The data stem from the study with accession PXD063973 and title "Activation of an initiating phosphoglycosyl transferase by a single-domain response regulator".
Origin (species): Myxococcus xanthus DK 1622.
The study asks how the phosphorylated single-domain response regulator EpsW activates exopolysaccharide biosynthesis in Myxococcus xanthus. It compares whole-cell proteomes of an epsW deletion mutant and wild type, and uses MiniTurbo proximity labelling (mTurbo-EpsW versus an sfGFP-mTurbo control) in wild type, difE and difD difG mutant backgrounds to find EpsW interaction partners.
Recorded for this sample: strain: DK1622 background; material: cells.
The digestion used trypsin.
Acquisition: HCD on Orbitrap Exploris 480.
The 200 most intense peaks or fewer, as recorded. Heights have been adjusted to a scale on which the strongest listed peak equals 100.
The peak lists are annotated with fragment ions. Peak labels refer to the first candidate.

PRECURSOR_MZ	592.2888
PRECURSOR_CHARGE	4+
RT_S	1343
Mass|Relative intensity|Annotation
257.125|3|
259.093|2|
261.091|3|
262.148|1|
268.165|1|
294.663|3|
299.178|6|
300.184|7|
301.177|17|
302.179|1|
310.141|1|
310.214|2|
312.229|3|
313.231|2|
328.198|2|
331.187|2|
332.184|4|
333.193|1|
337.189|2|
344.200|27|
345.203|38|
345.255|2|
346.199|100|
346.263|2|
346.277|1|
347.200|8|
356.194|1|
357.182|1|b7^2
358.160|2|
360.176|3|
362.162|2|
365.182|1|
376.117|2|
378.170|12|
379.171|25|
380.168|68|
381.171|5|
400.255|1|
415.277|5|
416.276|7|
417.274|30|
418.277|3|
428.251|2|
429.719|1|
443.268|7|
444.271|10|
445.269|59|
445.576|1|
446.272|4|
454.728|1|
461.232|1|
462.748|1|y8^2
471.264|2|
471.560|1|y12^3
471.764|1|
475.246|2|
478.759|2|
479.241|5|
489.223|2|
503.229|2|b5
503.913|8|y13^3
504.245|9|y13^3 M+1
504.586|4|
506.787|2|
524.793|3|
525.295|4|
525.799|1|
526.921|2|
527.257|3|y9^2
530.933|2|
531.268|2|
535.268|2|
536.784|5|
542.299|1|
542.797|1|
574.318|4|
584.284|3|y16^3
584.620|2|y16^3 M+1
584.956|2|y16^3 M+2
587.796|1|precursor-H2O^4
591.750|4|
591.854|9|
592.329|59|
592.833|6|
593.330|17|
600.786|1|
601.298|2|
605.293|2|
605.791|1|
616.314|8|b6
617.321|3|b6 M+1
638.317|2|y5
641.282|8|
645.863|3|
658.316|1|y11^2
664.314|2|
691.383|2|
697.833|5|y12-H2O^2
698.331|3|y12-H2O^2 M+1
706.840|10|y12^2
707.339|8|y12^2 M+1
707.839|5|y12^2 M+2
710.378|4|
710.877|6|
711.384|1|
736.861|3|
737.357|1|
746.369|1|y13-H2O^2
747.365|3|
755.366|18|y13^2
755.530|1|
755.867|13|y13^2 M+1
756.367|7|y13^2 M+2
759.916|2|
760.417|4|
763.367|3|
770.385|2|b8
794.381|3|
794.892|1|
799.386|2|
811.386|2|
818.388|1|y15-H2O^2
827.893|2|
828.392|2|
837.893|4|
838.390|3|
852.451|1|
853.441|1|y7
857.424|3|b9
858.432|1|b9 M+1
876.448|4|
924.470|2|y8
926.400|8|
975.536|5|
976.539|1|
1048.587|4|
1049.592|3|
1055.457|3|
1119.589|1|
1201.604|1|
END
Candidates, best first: {"GMKGELPGSPPDFEASKFTQDK": "90%"}
Formula: C104H160N26O35S | Error: +0.0 ppm | Cleavages seen: 11 of 21 | Protein: Uncharacterized protein (MXAN_7390, Q1CVS6) | Position in protein: 110-131 | Stretches of unproven order: G1-E5, D12-F13, S16-K17, F18-K22